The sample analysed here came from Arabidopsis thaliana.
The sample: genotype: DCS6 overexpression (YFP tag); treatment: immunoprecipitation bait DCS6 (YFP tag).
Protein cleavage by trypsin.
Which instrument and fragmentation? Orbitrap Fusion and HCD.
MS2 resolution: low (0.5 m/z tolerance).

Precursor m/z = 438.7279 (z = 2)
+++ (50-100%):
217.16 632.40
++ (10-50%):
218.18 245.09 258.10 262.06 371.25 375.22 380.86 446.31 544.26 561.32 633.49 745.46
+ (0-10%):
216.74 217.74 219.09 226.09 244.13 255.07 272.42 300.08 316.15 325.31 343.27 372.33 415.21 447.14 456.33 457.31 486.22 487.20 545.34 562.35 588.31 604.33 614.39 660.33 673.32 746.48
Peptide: MIADAIDK
Confidence in the match: 99%
Close rivals: n/a
Molecular formula: C37H65N9O13S
Precursor mass error: -1.1 ppm
Bonds covered: 6 of 7
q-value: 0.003
Precursor neutral mass: 875.441 Da
Termini: one end was not made by the enzyme
Annotation:
a2	217.16
y2-H2O	244.13
b2	245.09
y2	262.06
b3	316.15
y3	375.22
y4	446.31
y4+i	447.14
y5-NH3	544.26
y5-NH3+i	545.34
y5	561.32
y5+i	562.35
y6-H2O	614.39
y6	632.40
y6+i	633.49
y7	745.46
y7+i	746.48